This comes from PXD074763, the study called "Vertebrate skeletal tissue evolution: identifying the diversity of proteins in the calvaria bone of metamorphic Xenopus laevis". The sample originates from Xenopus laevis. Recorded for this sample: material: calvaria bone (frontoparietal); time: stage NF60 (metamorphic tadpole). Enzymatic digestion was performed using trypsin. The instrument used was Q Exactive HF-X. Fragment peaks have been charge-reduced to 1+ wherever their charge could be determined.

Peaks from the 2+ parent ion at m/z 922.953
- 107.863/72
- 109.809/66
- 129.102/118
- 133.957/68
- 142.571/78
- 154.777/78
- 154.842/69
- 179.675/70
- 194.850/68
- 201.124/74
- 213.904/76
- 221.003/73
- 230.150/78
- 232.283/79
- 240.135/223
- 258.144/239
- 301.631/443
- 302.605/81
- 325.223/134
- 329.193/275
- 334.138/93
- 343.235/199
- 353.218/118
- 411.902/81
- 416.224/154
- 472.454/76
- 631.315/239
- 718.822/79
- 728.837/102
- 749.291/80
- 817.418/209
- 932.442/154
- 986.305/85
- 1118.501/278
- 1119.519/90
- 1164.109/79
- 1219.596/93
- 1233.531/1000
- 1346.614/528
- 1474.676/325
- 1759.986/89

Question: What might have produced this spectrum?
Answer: LGSIQIDGEDSVSGASPGR
Probability correct: 0.99
Alternative assignments: -

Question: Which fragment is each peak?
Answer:
201.124  internal-SI
230.150  a3
240.135  b3-H2O
258.144  b3
329.193  y3
353.218  b4-H2O
416.224  y4
631.315  y7
728.837  y15-H2O 2+
817.418  y9
932.442  y10
1118.501  y12
1233.531  y13
1346.614  y14
1474.676  y15

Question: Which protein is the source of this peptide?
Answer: Basement membrane-specific heparan sulfate proteoglycan core protein (hspg2.L, A0A8J0TCP3), residues 4441 to 4459 (other genes whose proteins hold it: 1).

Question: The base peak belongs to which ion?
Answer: mz=1233.531; ion=y13; description=the last 13 residues (DGEDSVSGASPGR), charge 1+